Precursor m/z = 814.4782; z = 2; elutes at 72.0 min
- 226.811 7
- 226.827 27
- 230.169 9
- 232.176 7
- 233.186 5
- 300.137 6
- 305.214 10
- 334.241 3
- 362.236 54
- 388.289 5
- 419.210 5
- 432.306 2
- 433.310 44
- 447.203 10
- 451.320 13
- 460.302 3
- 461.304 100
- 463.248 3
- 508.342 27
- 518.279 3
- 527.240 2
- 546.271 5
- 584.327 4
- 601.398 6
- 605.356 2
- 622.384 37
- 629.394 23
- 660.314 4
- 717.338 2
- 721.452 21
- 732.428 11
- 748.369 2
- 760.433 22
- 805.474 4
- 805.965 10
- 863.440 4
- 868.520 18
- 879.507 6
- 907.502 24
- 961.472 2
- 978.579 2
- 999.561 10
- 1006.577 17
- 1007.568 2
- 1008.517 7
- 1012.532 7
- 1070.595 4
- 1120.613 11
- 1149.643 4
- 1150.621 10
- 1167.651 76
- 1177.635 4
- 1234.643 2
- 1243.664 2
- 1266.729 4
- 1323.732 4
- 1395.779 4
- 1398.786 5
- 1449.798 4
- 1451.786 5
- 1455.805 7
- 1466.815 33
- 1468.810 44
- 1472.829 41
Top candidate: [TMTpro]-GVPAMFVNGK[TMTpro]
Conf.: almost certain
Could also be: none in contention
Molecular formula: C62[13C]14H124N14[15N]4O18S | Backbone bonds with an ion: 9 of 9 | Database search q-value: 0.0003 | Stretches of unproven order: none
Fragment assignments:
- 226.811 7 "none"
- 226.827 27 "none"
- 230.169 9 "none"
- 232.176 7 "none"
- 233.186 5 "none"
- 300.137 6 "int. PAM"
- 305.214 10 "intact tag"
- 334.241 3 "a1"
- 362.236 54 "b1"
- 388.289 5 "none"
- 419.210 5 "none"
- 432.306 2 "none"
- 433.310 44 "a2"
- 447.203 10 "int. PAMF"
- 451.320 13 "y1"
- 460.302 3 "none"
- 461.304 100 "b2"
- 463.248 3 "none"
- 508.342 27 "y2"
- 518.279 3 "none"
- 527.240 2 "none"
- 546.271 5 "int. PAMFV"
- 584.327 4 "y8++"
- 601.398 6 "a4"
- 605.356 2 "y3-NH3"
- 622.384 37 "y3"
- 629.394 23 "b4"
- 660.314 4 "int. PAMFVN"
- 717.338 2 "none"
- 721.452 21 "y4"
- 732.428 11 "none"
- 748.369 2 "none"
- 760.433 22 "b5"
- 805.474 4 "precursor-H2O++"
- 805.965 10 "precursor-NH3++"
- 863.440 4 "none"
- 868.520 18 "y5"
- 879.507 6 "a6"
- 907.502 24 "b6"
- 961.472 2 "none"
- 978.579 2 "a7"
- 999.561 10 "y6"
- 1006.577 17 "b7"
- 1007.568 2 "none"
- 1008.517 7 "none"
- 1012.532 7 "none"
- 1070.595 4 "y7"
- 1120.613 11 "b8"
- 1149.643 4 "a9"
- 1150.621 10 "y8-NH3"
- 1167.651 76 "y8"
- 1177.635 4 "b9"
- 1234.643 2 "none"
- 1243.664 2 "none"
- 1266.729 4 "y9"
- 1323.732 4 "none"
- 1395.779 4 "none"
- 1398.786 5 "none"
- 1449.798 4 "none"
- 1451.786 5 "none"
- 1455.805 7 "none"
- 1466.815 33 "none"
- 1468.810 44 "none"
- 1472.829 41 "none"

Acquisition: The peptides result from digestion with trypsin. Acquired on Orbitrap Fusion Lumos.